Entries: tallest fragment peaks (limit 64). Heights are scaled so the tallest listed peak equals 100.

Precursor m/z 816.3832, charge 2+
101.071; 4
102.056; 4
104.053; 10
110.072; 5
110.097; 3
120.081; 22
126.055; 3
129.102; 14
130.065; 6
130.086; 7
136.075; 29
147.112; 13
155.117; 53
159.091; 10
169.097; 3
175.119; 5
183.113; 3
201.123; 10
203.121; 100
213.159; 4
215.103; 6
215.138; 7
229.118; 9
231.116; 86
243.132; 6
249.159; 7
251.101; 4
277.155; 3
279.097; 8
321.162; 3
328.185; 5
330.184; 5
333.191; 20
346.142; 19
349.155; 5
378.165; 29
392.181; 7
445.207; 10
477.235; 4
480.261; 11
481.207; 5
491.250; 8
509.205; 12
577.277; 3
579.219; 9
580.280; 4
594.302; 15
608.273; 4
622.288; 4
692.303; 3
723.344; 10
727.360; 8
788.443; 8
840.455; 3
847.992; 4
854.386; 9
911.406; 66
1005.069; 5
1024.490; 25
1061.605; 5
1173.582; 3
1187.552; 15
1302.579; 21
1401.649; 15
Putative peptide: VMVDYIGMENFWK
Confidence in the match: confident
Other contenders: none in contention
Molecular formula: C76H110N16O20S2
Share of listed intensity explained: 76%
Backbone bonds with an ion: 11 of 12
Neutral mass: 1630.752 Da
Order not fixed by the main ion series: V1-M2
Interpreted peaks: 102.056 imm(E) | 104.053 imm(M) | 120.081 imm(F) | 129.102 y1-H2O | 130.086 y1-NH3 | 136.075 imm(Y) | 147.112 y1 | 159.091 imm(W) | 203.121 a2 | 215.103 internal VD | 231.116 b2 | 249.159 internal YI-CO | 251.101 internal DY-CO | 277.155 internal YI | 279.097 internal DY | 330.184 b3 | 333.191 y2 | 346.142 internal MVD | 378.165 internal VDY | 392.181 internal DYI | 445.207 b4 | 480.261 y3 | 491.250 internal VDYI | 509.205 internal MVDY | 577.277 y4-NH3 | 580.280 a5 | 594.302 y4 | 608.273 b5 | 723.344 y5 | 854.386 y6 | 911.406 y7 | 1024.490 y8 | 1187.552 y9 | 1302.579 y10 | 1401.649 y11

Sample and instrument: Sample from Homo sapiens. Recorded for this sample: material: ejaculated spermatozoa. Peptides were produced with trypsin as the protease. Fragmentation: HCD.